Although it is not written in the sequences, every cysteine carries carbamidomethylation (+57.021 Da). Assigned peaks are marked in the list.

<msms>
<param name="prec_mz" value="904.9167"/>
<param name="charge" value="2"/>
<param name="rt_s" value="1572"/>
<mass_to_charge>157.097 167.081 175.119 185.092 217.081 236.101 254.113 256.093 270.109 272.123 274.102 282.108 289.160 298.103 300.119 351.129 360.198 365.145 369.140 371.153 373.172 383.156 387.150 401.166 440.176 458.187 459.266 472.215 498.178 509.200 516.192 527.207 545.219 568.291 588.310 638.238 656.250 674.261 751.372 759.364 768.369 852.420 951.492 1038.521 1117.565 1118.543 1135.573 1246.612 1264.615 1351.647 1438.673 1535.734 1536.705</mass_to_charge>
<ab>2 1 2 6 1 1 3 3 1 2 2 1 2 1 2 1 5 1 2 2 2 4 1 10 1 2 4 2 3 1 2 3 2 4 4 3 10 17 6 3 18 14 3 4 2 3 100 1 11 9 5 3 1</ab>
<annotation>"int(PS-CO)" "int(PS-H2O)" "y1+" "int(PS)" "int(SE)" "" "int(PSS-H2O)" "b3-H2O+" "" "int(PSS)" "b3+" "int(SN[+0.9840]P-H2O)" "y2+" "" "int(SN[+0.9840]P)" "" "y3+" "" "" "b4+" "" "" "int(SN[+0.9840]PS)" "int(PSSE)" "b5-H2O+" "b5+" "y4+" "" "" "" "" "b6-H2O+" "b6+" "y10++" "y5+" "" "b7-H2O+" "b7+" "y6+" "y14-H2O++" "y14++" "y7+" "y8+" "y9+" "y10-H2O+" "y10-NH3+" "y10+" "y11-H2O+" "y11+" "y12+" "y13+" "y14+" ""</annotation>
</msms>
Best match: ASN[+0.9840]PSSEPSVTYEVANR
Confidence: fairly confident, 95%
PTMs: deamidation on N3; Calculated monoisotopic mass: 1807.8224 Da; Share of listed intensity explained: 91%; Bond coverage: 14 of 16; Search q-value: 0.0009; Order not fixed by the main ion series: A1-N3

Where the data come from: The protease used was trypsin. The technique used to fragment the peptides was HCD.